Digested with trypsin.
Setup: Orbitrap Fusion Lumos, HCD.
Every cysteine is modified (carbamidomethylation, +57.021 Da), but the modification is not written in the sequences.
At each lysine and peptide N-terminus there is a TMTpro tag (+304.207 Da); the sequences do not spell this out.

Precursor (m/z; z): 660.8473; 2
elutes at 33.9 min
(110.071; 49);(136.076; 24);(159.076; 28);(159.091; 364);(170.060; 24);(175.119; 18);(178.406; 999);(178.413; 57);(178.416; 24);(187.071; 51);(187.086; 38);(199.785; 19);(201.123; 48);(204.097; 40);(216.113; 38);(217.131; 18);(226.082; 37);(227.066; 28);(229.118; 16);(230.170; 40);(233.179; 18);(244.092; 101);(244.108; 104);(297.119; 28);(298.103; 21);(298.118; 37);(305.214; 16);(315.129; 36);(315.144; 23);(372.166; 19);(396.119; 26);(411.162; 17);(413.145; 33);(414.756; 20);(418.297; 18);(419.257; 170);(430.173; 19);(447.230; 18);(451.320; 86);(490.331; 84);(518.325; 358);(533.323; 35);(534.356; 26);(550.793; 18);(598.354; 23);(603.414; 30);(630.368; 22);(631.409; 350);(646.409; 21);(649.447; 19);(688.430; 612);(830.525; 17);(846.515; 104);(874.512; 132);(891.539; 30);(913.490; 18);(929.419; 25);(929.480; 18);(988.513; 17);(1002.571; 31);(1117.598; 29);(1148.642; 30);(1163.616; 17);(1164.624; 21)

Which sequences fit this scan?
NVLGWQDAN
Est. probability: 99%

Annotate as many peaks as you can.
204.097 is y2, 419.257 is b1, 518.325 is b2, 631.409 is b3, 688.430 is b4, 874.512 is b5, 1002.571 is b6, 1117.598 is b7, 187.071 is y2-NH3, 490.331 is a2, 603.414 is a3, 846.515 is a5, 216.113 is GW-CO internal, 244.092 is QD internal, 244.108 is GW internal, 315.129 is QDA internal, 315.144 is WQ internal, 372.166 is GWQ internal, 430.173 is WQD internal, 159.091 is W immonium, 305.214 is intact tag

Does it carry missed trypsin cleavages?
No.

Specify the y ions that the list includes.
y2.